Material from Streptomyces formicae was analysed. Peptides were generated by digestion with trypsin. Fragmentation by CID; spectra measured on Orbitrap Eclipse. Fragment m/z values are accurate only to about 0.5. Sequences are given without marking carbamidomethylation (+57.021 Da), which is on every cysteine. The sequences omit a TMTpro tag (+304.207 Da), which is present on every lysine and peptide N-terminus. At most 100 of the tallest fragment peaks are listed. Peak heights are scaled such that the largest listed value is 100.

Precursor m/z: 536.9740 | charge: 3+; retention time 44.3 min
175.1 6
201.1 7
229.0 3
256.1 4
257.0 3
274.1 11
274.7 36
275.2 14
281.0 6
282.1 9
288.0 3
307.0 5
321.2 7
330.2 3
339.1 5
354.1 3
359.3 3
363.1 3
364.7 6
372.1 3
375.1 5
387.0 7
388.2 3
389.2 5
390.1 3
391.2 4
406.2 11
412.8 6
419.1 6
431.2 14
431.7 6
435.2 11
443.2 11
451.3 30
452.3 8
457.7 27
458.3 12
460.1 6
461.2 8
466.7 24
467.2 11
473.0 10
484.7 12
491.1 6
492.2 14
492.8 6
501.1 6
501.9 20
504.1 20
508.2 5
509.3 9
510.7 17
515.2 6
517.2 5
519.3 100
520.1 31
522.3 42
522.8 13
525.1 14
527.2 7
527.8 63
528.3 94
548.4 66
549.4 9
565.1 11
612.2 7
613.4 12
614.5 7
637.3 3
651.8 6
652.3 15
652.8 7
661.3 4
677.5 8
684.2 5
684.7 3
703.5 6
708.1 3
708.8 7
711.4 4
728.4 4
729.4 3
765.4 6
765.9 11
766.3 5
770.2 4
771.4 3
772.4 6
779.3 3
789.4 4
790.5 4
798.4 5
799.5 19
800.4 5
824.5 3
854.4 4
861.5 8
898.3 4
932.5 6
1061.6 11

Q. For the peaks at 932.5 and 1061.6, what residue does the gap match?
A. The spacing of 129.1 matches glutamate (E), whose residue mass is 129.0.

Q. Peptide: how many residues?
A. Length: 10 residues.

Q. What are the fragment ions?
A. {"274.7": "y2²⁺", "406.2": "b1", "431.2": "b6²⁺", "451.3": "y1", "452.3": "y1 isotope", "457.7": "b7-H2O²⁺", "466.7": "b7²⁺", "522.3": "b8-H2O²⁺", "548.4": "y2", "549.4": "y2 isotope", "677.5": "y3", "703.5": "b4", "861.5": "b6", "932.5": "b7", "1061.6": "b8"}

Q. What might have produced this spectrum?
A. TEPAGTAEPK, 98%